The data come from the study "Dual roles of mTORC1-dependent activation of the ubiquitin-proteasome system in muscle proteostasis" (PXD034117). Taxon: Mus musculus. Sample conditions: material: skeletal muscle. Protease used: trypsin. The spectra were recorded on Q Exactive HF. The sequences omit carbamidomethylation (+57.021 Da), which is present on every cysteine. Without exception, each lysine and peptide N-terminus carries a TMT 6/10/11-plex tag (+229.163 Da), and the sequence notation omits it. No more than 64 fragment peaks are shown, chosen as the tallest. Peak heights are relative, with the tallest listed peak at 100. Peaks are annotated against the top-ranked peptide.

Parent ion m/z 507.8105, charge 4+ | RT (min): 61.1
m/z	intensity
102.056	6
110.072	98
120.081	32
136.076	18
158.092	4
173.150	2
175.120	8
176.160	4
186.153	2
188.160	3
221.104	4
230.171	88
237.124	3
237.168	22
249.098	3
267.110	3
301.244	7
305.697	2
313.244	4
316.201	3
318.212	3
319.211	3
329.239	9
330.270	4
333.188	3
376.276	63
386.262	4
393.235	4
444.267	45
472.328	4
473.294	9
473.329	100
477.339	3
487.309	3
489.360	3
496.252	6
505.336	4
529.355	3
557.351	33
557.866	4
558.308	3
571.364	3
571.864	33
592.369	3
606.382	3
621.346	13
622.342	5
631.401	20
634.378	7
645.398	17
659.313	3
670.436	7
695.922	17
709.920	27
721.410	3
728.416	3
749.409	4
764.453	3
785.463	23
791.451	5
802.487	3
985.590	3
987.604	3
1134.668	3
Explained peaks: 376.276 (y1 +K); 473.329 (y2 +P); 237.168 (y2(2+)); 305.697 (y3(2+) +H); 329.239 (b1 +V); 444.267 (b2 +D); 557.351 (b3 +L); 670.436 (b4 +I); 785.463 (b5 +D); 571.864 (b6(2+) +K); 645.398 (b7(2+) +F); 709.920 (b8(2+) +E); 301.244 (a1); 529.355 (a3); 249.098 (internal-EH-H2O); 267.110 (internal-EH); 473.294 (internal-DK); 477.339 (internal-KF-CO); 505.336 (internal-KF); 634.378 (internal-KFE); 749.409 (internal-DKFE); 102.056 (imm(E)); 110.072 (imm(H)); 120.081 (imm(F)); 230.171 (cleaved tag)
Top hit: VDLIDKFEHPK - 0.99
Mods: only the fixed ones; Formula: C86[13C]12H157N18[15N]3O24; Calculated mass: 2027.2024 Da; Bonds covered: 10 of 10; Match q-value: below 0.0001; From protein: Phenylalanine--tRNA ligase, mitochondrial (Fars2, Q99M01); Species: Mus musculus; Neutral mass: 2027.213 Da; Order taken from the database: none